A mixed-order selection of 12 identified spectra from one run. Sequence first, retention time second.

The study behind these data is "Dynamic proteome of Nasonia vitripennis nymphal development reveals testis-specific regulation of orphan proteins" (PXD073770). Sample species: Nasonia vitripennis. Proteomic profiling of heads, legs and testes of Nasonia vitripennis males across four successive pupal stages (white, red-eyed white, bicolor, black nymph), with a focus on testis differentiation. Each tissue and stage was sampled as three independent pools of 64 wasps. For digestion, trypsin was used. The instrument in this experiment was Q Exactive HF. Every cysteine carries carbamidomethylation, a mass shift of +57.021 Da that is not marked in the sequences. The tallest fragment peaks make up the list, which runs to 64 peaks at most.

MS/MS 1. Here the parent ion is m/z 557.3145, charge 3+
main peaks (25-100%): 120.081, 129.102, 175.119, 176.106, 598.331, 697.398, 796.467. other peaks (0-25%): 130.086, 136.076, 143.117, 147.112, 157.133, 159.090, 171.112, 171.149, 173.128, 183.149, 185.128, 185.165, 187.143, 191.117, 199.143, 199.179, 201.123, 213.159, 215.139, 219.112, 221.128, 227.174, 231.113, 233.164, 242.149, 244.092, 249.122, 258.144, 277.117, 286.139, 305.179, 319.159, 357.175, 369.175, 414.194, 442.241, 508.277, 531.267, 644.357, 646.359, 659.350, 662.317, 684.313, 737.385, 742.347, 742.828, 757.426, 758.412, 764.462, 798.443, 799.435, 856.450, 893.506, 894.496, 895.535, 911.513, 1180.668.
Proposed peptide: FTIQDGLVVVGVHSAK
How sure: 99%
What each peak is: 147.112 y1, 305.179 y3, 442.241 y4, 598.331 y6, 697.398 y7, 796.467 y8, 895.535 y9, 1180.668 y12, 249.122 b2, 662.317 b6, 129.102 y1-H2O, 130.086 y1-NH3, 201.123 y2-NH3, 646.359 y13-NH3 2+, 231.113 b2-H2O, 856.450 b8-H2O, 221.128 a2, 143.117 int GL-CO, 171.112 int GL, 171.149 int VV-CO, 185.165 int LV-CO, 187.143 int TI-CO, 199.143 int VV, 213.159 int LV, 215.139 int TI, 242.149 int IQ, 244.092 int QD, 286.139 int DGL, 357.175 int IQD, 120.081 immonium F
Retention time: 69.6 min

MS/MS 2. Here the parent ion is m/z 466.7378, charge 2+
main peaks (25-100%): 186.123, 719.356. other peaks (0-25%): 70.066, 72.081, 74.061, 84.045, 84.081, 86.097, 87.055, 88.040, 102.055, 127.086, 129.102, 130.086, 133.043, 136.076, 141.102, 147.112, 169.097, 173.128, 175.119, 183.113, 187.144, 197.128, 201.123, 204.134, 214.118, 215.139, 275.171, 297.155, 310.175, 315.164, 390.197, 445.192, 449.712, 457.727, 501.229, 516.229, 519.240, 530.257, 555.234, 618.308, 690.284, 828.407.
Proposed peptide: NVTVEDAGK
How sure: 99%
What each peak is: 147.112 y1, 204.134 y2, 275.171 y3, 390.197 y4, 519.240 y5, 618.308 y6, 719.356 y7, 214.118 b2, 315.164 b3, 129.102 y1-H2O, 130.086 y1-NH3, 501.229 y5-H2O, 297.155 b3-H2O, 87.055 a1, 186.123 a2, 457.727 prec-H2O 2+, 173.128 int VT-CO, 183.113 int VT-H2O, 201.123 int VT, 445.192 int TVED, 72.081 immonium V, 74.061 immonium T, 84.045 immonium E-H2O, 84.081 immonium K-NH3, 88.040 immonium D, 102.055 immonium E
Retention time: 16.9 min

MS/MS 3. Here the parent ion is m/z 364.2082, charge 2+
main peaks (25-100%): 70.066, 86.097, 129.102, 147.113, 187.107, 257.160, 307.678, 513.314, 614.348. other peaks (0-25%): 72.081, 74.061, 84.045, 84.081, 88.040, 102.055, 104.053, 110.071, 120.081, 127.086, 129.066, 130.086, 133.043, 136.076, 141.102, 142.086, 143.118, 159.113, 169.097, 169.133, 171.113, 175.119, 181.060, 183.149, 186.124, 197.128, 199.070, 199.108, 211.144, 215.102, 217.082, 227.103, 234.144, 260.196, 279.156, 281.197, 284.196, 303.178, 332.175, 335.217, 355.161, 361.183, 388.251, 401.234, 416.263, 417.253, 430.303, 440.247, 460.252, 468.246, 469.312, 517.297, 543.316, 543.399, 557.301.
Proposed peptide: GLPVEGR
How sure: 90%
What each peak is: 175.119 y1, 361.183 y3, 460.252 y4, 557.301 y5, 279.156 y5 2+, 171.113 b2, 143.118 a2, 70.066 immonium P, 72.081 immonium V, 84.045 immonium E-H2O, 86.097 immonium L/I, 102.055 immonium E
Retention time: 23.8 min

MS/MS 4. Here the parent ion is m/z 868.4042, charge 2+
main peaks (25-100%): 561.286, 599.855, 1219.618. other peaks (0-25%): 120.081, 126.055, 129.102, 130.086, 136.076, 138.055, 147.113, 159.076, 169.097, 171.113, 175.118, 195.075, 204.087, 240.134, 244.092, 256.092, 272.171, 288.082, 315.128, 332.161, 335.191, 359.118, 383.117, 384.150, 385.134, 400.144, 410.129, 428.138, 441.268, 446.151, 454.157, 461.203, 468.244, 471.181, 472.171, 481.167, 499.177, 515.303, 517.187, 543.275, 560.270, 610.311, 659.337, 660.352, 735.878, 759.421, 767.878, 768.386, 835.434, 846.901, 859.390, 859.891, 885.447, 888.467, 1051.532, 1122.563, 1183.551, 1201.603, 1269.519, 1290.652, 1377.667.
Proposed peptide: AGDDSAPAYEVVPESTK
How sure: 99%
What each peak is: 147.113 y1, 335.191 y3, 561.286 y5, 660.352 y6, 759.421 y7, 888.467 y8, 1051.532 y9, 1122.563 y10, 1219.618 y11, 610.311 y11 2+, 1290.652 y12, 244.092 b3, 359.118 b4, 446.151 b5, 517.187 b6, 129.102 y1-H2O, 130.086 y1-NH3, 543.275 y5-H2O, 1201.603 y11-H2O, 428.138 b5-H2O, 499.177 b6-H2O, 859.390 prec-H2O 2+, 859.891 prec-NH3 2+, 159.076 int SA, 169.097 int AP, 240.134 int APA, 288.082 int GDD, 332.161 int PAY, 461.203 int PAYE, 560.270 int PAYEV, 659.337 int PAYEVV, 136.076 immonium Y
Retention time: 46.4 min

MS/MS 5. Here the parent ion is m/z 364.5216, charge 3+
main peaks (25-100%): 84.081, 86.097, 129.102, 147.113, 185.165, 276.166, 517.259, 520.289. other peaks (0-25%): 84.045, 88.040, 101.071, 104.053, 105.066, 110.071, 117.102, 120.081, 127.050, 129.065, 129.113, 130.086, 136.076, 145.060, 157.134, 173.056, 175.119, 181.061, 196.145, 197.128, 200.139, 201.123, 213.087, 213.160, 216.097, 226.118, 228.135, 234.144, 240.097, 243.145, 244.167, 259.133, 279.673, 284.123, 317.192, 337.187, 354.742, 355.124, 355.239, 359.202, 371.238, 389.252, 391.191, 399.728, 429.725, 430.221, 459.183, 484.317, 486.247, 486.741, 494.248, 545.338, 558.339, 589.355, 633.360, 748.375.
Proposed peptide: SQQDIMNKK
How sure: 99%
What each peak is: 147.113 y1, 389.252 y3, 520.289 y4, 317.192 y5 2+, 216.097 b2, 459.183 b4, 129.102 y1-H2O, 130.086 y1-NH3, 371.238 y3-H2O, 429.725 y7-H2O 2+, 430.221 y7-NH3 2+, 494.248 y8-NH3 2+, 84.045 immonium Q-NH3, 84.081 immonium K-NH3, 86.097 immonium L/I, 88.040 immonium D, 101.071 immonium Q, 104.053 immonium M
Retention time: 11.7 min

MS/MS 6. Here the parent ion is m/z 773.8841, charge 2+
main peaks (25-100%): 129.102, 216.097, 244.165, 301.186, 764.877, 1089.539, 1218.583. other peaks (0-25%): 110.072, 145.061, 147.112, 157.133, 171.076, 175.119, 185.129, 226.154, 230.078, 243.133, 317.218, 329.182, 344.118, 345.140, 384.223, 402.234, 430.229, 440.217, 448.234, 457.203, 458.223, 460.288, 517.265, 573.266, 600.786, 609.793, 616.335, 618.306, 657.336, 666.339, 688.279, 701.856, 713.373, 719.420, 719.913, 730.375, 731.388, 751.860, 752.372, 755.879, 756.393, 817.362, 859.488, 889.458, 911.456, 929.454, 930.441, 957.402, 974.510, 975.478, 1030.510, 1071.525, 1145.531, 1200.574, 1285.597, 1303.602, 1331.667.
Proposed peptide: SGAIEDDKLTDGTPK
How sure: 99%
What each peak is: 147.112 y1, 244.165 y2, 402.234 y4, 517.265 y5, 618.306 y6, 731.388 y7, 859.488 y8, 974.510 y9, 1089.539 y10, 1218.583 y11, 609.793 y11 2+, 1331.667 y12, 666.339 y12 2+, 701.856 y13 2+, 145.061 b2, 216.097 b3, 329.182 b4, 458.223 b5, 688.279 b7, 929.454 b9, 1030.510 b10, 1145.531 b11, 573.266 b11 2+, 1303.602 b13, 129.102 y1-H2O, 226.154 y2-H2O, 384.223 y4-H2O, 1071.525 y10-H2O, 1200.574 y11-H2O, 600.786 y11-H2O 2+, 657.336 y12-H2O 2+, 440.217 b5-H2O, 1285.597 b13-H2O, 301.186 a4, 430.229 a5, 764.877 prec-H2O 2+, 157.133 int AI-CO, 185.129 int AI, 243.133 int IE
Retention time: 29.0 min

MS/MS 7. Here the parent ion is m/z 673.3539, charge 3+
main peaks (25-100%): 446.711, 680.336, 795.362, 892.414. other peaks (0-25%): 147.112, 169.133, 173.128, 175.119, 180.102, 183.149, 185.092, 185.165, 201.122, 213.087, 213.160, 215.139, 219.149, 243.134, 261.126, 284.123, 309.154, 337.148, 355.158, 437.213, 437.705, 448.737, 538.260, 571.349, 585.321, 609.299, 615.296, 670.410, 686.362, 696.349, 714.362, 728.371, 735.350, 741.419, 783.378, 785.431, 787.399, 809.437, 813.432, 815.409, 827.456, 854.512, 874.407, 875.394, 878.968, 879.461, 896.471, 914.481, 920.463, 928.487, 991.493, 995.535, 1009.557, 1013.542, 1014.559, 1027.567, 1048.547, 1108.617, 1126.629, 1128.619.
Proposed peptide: VLEDKELSLVPDAATFDR
How sure: 99%
What each peak is: 175.119 y1, 437.213 y3, 538.260 y4, 609.299 y5, 680.336 y6, 795.362 y7, 892.414 y8, 446.711 y8 2+, 991.493 y9, 213.160 b2, 585.321 b5, 714.362 b6, 827.456 b7, 914.481 b8, 1027.567 b9, 1126.629 b10, 874.407 y8-H2O, 875.394 y8-NH3, 437.705 y8-H2O 2+, 696.349 b6-H2O, 809.437 b7-H2O, 896.471 b8-H2O, 448.737 b8-H2O 2+, 1009.557 b9-H2O, 1108.617 b10-H2O, 185.165 a2, 173.128 int LS-CO, 185.092 int PD-CO, 201.122 int LS, 213.087 int PD, 215.139 int LE-CO, 243.134 int LE, 284.123 int PDA, 355.158 int PDAA
Retention time: 72.2 min

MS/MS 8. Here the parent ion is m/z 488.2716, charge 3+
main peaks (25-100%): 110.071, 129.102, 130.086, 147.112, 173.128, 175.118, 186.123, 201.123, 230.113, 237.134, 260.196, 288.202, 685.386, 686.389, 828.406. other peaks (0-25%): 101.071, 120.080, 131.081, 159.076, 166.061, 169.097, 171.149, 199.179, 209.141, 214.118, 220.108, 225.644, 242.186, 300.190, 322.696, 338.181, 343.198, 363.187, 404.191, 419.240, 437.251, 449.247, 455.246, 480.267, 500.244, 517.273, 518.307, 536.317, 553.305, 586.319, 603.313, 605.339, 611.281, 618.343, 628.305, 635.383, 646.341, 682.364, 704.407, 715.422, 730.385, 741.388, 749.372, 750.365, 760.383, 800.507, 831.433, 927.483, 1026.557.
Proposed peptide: VHTVVVSLQHSEK
How sure: 99%
What each peak is: 147.112 y1, 363.187 y3, 500.244 y4, 628.305 y5, 741.388 y6, 927.483 y8, 1026.557 y9, 682.364 y12 2+, 237.134 b2, 338.181 b3, 437.251 b4, 536.317 b5, 635.383 b6, 129.102 y1-H2O, 130.086 y1-NH3, 611.281 y5-NH3, 455.246 y8-H2O 2+, 419.240 b4-H2O, 518.307 b5-H2O, 704.407 b7-H2O, 209.141 a2, 300.190 int TVV, 101.071 immonium Q, 110.071 immonium H
Retention time: 23.1 min

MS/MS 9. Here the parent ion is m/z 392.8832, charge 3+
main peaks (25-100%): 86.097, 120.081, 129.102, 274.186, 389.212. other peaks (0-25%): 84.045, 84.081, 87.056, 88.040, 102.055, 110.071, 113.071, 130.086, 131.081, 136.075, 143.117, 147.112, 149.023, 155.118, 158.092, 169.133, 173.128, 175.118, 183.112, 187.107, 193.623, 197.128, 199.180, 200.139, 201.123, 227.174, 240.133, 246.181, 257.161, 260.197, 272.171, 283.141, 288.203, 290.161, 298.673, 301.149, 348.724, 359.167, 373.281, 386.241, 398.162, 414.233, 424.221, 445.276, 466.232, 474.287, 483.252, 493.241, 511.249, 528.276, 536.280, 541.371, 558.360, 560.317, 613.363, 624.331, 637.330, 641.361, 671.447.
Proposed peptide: KGDINIFDVR
How sure: 99%
What each peak is: 175.118 y1, 274.186 y2, 389.212 y3, 536.280 y4, 301.149 b3, 414.233 b4, 528.276 b5, 641.361 b6, 158.092 y1-NH3, 257.161 y2-NH3, 283.141 b3-H2O, 511.249 b5-NH3, 624.331 b6-NH3, 386.241 a4, 613.363 a6, 84.081 immonium K-NH3, 86.097 immonium L/I, 87.056 immonium N, 88.040 immonium D, 120.081 immonium F
Retention time: 52.9 min

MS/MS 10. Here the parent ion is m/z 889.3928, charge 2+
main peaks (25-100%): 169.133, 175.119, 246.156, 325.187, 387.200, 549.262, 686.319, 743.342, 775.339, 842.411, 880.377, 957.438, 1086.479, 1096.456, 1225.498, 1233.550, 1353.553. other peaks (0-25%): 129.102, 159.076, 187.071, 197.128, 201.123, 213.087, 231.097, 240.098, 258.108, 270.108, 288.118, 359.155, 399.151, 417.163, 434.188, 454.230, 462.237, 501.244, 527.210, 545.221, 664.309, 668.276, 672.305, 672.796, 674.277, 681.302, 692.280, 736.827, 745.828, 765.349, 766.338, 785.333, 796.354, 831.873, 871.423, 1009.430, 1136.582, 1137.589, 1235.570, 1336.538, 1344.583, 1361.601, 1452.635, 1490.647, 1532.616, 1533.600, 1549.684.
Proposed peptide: DATEQFEDVGHSTDAR
How sure: 90%
What each peak is: 175.119 y1, 246.156 y2, 549.262 y5, 686.319 y6, 743.342 y7, 842.411 y8, 957.438 y9, 1086.479 y10, 1233.550 y11, 1361.601 y12, 681.302 y12 2+, 1490.647 y13, 745.828 y13 2+, 796.354 y14 2+, 831.873 y15 2+, 187.071 b2, 288.118 b3, 417.163 b4, 545.221 b5, 1532.616 b14, 1344.583 y12-NH3, 672.305 y12-H2O 2+, 672.796 y12-NH3 2+, 736.827 y13-H2O 2+, 270.108 b3-H2O, 399.151 b4-H2O, 527.210 b5-H2O, 674.277 b6-H2O, 159.076 a2, 880.377 prec-H2O 2+, 213.087 int TE-H2O, 231.097 int TE, 240.098 int EQ-H2O, 258.108 int EQ, 359.155 int TEQ
Probably mixed in: EVPVQESEDTYNPDR (2+, m/z 889.40): 387.200 y3, 501.244 y4, 664.309 y5, 765.349 y6, 1096.456 y9, 1225.498 y10, 1353.553 y11, 1549.684 y13
Retention time: 38.5 min

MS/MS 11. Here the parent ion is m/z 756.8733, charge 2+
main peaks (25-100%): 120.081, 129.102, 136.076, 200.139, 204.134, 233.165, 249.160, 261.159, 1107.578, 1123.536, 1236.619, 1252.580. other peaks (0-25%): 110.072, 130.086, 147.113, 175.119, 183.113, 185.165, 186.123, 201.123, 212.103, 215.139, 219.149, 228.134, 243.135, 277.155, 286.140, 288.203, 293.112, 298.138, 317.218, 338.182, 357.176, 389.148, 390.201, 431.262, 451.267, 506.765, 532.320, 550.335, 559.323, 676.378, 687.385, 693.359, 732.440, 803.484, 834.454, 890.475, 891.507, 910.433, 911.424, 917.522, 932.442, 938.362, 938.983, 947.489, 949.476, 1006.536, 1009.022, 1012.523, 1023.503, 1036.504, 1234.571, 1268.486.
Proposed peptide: FLESSDFQQNIGK
How sure: 99%
What each peak is: 147.113 y1, 204.134 y2, 317.218 y3, 431.262 y4, 559.323 y5, 687.385 y6, 834.454 y7, 949.476 y8, 1036.504 y9, 1123.536 y10, 1252.580 y11, 261.159 b2, 390.201 b3, 129.102 y1-H2O, 130.086 y1-NH3, 186.123 y2-H2O, 932.442 y8-NH3, 1234.571 y11-H2O, 233.165 a2, 200.139 int NI-CO, 215.139 int LE-CO, 228.134 int NI, 243.135 int LE, 120.081 immonium F
Retention time: 56.4 min

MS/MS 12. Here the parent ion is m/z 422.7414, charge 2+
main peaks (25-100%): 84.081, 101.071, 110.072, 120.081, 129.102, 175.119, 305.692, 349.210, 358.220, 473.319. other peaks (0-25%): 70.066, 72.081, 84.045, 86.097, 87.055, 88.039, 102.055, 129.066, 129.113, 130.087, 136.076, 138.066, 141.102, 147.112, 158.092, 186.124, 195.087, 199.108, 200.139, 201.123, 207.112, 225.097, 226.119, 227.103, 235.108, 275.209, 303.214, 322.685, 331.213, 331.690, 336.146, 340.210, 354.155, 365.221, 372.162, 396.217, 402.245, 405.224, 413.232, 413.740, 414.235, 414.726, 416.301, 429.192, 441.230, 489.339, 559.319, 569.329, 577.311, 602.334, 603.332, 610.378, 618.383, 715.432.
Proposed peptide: FSHGLKR
How sure: 99%
What each peak is: 175.119 y1, 303.214 y2, 416.301 y3, 473.319 y4, 610.378 y5, 305.692 y5 2+, 349.210 y6 2+, 235.108 b2, 372.162 b3, 429.192 b4, 158.092 y1-NH3, 354.155 b3-H2O, 207.112 a2, 413.740 prec-H2O 2+, 414.235 prec-NH3 2+, 195.087 int HG, 225.097 int SH, 84.081 immonium K-NH3, 86.097 immonium L/I, 110.072 immonium H, 120.081 immonium F, 129.113 immonium R
Probably mixed in: GAPETLKK (2+, m/z 422.25): 129.066 b2, 147.112 y1, 226.119 b3, 275.209 y2, 489.339 y4, 618.383 y5, 715.432 y6
Retention time: 9.7 min